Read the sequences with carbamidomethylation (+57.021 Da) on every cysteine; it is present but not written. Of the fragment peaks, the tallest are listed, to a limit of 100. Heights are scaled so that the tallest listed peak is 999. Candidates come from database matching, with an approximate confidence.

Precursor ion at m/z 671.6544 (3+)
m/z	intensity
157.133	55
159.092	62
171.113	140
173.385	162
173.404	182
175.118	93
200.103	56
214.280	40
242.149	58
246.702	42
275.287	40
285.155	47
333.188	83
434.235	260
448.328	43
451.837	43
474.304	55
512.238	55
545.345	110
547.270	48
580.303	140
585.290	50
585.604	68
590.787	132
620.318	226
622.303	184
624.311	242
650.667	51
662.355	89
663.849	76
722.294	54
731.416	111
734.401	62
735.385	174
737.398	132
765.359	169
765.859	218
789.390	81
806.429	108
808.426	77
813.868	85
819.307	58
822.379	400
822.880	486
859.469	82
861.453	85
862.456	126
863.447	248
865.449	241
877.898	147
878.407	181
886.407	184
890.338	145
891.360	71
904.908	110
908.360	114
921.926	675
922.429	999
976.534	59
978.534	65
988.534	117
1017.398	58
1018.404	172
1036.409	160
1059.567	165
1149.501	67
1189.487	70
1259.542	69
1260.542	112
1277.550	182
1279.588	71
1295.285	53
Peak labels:
| m/z | ion |
|---|---|
| 922.429 | y14++ M+1 |
| 921.926 | y14++ |
| 822.880 | y12++ M+1 |
| 822.379 | y12++ |
| 765.859 | y11++ M+1 |
| 886.407 | y13++ |
| 878.407 | y13-NH3++ M+1 |
| 765.359 | y11++ |
| 877.898 | y13-NH3++ |
| 171.113 | b2 |
| 590.787 | y9++ |
| 175.118 | y1 |
| 813.868 | y12-NH3++ |
| 159.092 | immonium W |
| 242.149 | b3 |
| 547.270 | y8++ |
Candidate peptides:
#1 AVAQNWYSLDFEERER [90%]
PTMs: none
Calculated monoisotopic mass: 2011.9388 Da
Error: +1.3 ppm
Explained intensity: 41%
Bond coverage: 7 of 15
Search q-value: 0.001
Protein match: Coproheme decarboxylase (FEAC_07300, A0A0D8FWF2)
Protein positions: 150-165
Measured neutral mass: 2011.941 Da
Probable second peptide in the scan: VGQAEQWASLVR/2 at m/z 672.36, with b3 285.155, y4 474.304, y5 545.345, y9 1059.567

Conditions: The sample under study is from Ferrimicrobium acidiphilum DSM 19497. Peptides were generated by digestion with trypsin. The peptide ions were fragmented by HCD; the mass spectrometer was Orbitrap Fusion.